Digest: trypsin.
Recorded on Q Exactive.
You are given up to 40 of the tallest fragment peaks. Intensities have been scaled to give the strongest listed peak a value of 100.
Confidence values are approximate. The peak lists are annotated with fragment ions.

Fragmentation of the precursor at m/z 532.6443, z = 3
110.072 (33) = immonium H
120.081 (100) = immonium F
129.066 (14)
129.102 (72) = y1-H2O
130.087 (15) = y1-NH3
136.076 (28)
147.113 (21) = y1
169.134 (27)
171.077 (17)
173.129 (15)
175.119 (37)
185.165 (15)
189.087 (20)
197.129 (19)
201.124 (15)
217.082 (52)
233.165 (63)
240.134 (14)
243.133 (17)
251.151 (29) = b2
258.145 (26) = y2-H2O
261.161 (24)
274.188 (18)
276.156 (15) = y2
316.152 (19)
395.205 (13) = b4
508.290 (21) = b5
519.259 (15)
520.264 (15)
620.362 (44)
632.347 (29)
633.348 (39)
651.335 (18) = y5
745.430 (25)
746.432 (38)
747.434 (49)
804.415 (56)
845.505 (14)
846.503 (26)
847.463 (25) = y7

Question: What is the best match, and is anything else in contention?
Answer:
  LHGSLIKPVFLDEK | 99%

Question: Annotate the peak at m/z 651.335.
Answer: Peak m/z 651.335 -> y5: the last 5 residues (FLDEK), charge 1+.

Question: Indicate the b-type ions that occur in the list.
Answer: b2, b4 and b5.

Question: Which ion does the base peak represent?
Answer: You are looking at immonium F at m/z 120.081, which corresponds to the immonium ion of phenylalanine.

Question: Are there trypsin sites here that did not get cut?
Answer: There are none.